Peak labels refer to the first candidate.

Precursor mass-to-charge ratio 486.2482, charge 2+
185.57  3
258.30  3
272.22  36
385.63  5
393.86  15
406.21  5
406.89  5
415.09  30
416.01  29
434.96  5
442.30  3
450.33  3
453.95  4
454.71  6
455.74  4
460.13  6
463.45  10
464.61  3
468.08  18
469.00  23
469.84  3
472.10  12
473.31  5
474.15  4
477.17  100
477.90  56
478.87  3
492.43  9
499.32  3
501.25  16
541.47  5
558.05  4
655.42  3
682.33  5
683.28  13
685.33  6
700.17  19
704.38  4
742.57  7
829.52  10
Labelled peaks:
272.22  y2
477.17  p-H2O²⁺
499.32  y4
682.33  b8-H2O
683.28  b8-NH3
685.33  y6
700.17  b8
742.57  y7
829.52  y8
Interpretation: AASGGENIPR [0.99]
Mods: none
Elemental formula: C39H66N14O15
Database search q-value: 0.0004
Protein: NAD glycohydrolase translocation F5/8 type C domain-containing protein (CPZ25_003315, A0A4P9C4V5)
Protein positions: 68-77
Neutral mass: 970.482 Da
Order not shown by the fragments: G5-E6, N7-I8, P9-R10

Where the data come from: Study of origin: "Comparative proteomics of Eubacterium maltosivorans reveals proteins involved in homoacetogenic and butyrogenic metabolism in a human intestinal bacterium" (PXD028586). Sample from Eubacterium maltosivorans. Enzymatic digestion was performed using trypsin. Instrument = LTQ Orbitrap; fragmentation = CID. Fragment m/z values are accurate only to about 0.5.